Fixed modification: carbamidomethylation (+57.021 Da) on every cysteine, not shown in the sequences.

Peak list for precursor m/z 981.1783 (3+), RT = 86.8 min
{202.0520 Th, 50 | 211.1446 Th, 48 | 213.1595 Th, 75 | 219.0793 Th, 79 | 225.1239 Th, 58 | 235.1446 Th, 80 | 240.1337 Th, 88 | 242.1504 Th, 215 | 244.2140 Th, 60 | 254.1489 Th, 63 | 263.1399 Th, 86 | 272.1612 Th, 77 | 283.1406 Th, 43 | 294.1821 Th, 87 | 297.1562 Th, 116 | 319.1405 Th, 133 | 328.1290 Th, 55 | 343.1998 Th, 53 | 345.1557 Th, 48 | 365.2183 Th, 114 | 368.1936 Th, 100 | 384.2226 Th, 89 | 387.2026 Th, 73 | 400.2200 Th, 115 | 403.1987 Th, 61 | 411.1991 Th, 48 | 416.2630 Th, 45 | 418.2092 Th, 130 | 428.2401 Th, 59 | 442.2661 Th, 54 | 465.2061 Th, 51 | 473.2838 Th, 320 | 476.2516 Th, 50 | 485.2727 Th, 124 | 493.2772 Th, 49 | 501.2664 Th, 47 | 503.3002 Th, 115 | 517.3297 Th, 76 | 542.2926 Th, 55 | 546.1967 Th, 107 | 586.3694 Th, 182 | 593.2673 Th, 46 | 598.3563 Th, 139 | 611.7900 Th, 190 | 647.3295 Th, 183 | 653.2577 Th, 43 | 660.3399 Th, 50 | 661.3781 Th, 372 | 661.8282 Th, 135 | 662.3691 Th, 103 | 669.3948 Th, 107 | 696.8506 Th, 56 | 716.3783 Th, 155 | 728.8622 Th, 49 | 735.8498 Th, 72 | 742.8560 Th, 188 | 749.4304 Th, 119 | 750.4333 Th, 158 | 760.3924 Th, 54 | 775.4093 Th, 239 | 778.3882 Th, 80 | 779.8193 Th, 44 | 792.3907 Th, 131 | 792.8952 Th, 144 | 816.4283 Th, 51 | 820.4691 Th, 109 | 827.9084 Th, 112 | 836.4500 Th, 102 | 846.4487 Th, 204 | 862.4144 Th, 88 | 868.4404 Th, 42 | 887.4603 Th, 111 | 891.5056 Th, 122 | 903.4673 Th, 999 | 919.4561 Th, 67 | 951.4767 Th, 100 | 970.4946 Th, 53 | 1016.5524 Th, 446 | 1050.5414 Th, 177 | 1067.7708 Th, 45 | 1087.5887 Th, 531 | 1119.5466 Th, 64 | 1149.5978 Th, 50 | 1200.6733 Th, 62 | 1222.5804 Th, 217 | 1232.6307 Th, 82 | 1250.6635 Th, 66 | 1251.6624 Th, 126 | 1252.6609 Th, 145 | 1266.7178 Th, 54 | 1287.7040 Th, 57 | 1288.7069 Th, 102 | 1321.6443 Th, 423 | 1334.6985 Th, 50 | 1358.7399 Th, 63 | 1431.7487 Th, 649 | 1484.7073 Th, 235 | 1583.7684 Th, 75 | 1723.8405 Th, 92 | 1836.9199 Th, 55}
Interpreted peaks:
294.1821	y2
365.2183	y3
493.2772	y4
775.4093	y7
846.4487	y8
903.4673	y9
1016.5524	y10
1087.5887	y11
1200.6733	y12
1287.7040	y13
1358.7399	y14
485.2727	b5
598.3563	b6
669.3948	b7
816.4283	b8
887.4603	b9
1222.5804	b12
611.7900	b12 2+
1321.6443	b13
1484.7073	b14
742.8560	b14 2+
1583.7684	b15
792.3907	b15 2+
827.9084	b16 2+
476.2516	y4-NH3
1723.8405	b17-H2O
862.4144	b17-H2O 2+
1836.9199	b18-H2O
919.4561	b18-NH3 2+
219.0793	int AM(ox)
235.1446	int VY-CO
242.1504	int LGA
254.1489	int ASI-H2O
263.1399	int VY
272.1612	int ASI
283.1406	int ANP
297.1562	int PAQ
343.1998	int ASIA
368.1936	int PAQA
403.1987	int AIAM(ox)
411.1991	int NPAQ
418.2092	int AQAF
792.8952	b15 2+ isotope
Top hit: KDLGAIAM(ox)AYGDVYVASIALGANPAQAFK, high, 99%
Mods: oxidation on M8; Molecular formula: C133H209N33O40S; Calculated mass: 2940.5055 Da; Error: +2.6 ppm; Protein match: pyruvate dehydrogenase (NADP(+)) (EHI_051060, C4LTX6); Location: 1017-1045; Taxon: Entamoeba histolytica; Neutral mass: 2940.513 Da; Order not fixed by the main ion series: K1-A5, Y10-D12, N23-A25, F28-K29

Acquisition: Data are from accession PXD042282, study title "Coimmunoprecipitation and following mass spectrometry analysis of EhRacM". Material from Entamoeba histolytica HM-1:IMSS was analysed. Conditions of this sample: strain: HM-1:IMSS; material: trophozoites; genotype: HA-EhRacM overexpression; treatment: DSP crosslinking; medium: BIS medium; extract: anti-HA co-immunoprecipitation eluate. Proteins were cut into peptides with trypsin. The instrument in this experiment was Orbitrap Fusion Lumos.